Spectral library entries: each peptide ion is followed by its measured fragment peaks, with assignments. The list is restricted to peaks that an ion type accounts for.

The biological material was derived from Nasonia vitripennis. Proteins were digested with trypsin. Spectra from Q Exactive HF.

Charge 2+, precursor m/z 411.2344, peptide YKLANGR
84.081 48 Imm-K-NH3
86.097 25 Imm-L/I
136.076 31 Imm-Y
158.092 2 y1-NH3
175.119 14 y1
275.138 7 b2-NH3
292.165 15 b2
321.189 7 y6-NH3^2
329.154 3 y3-NH3
329.702 20 y6^2
346.184 7 y3
402.720 6 prec-NH3^2
405.248 7 b3
417.220 38 y4
513.278 5 y5-NH3
530.304 100 y5
P(correct): 99%

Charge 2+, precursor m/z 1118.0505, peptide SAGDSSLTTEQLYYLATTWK
159.076 27 b2
159.091 30 Imm-W
313.112 17 b4-H2O
331.124 45 b4
333.191 30 y2
418.155 21 b5
434.242 36 y3
535.286 59 y4
600.256 36 b7-H2O
606.325 67 y5
618.271 18 b7
701.313 21 b8-H2O
882.470 66 y7
1045.536 78 y8
1077.481 18 b11
1109.530 18 prec-NH3^2
1158.618 41 y9
1269.642 26 y10-NH3
1286.678 57 y10
1335.597 22 b13-H2O
1415.710 56 y11
1516.772 79 y12
1617.812 100 y13
1730.900 27 y14
1817.917 20 y15
P(correct): 90%

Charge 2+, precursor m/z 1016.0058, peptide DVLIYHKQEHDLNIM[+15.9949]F
187.108 27 a2
215.101 44 b2
313.118 41 y2
328.186 100 b3
426.204 10 y3
441.266 15 b4
741.395 15 b6
746.379 13 b12^2
794.890 12 b13-NH3^2
803.399 67 b13^2
851.413 12 b14-NH3^2
859.940 49 b14^2
905.410 13 y7
933.455 34 b15^2
997.523 13 b8
1006.991 34 prec-H2O^2
1007.492 98 prec-NH3^2
1378.655 15 b11
1427.643 17 y11
1590.720 17 y12
P(correct): 99%

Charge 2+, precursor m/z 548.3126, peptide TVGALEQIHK
84.045 2 Imm-E-H2O
84.081 13 Imm-K-NH3
86.097 17 Imm-L/I
101.071 7 Imm-Q
102.055 4 Imm-E
110.071 32 Imm-H
129.102 29 y1-H2O
130.086 5 y1-NH3
147.113 12 y1
157.097 1 int VG
173.128 100 a2
183.113 2 b2-H2O
185.128 1 int AL
201.123 26 b2
240.135 2 b3-H2O
242.149 1 int QI
251.150 2 int IH
258.144 12 b3
266.160 5 y2-H2O
284.171 13 y2
301.186 1 a4
311.171 2 b4-H2O
329.182 4 b4
341.218 1 int VGAL
371.190 3 int LEQ
384.221 4 y6^2
397.254 3 y3
424.254 4 b5-H2O
442.266 1 b5
448.252 12 y8^2
497.787 2 y9^2
525.310 4 y4
654.356 7 y5
767.433 9 y6
838.472 4 y7
877.482 2 y8-H2O
895.498 46 y8
P(correct): 99%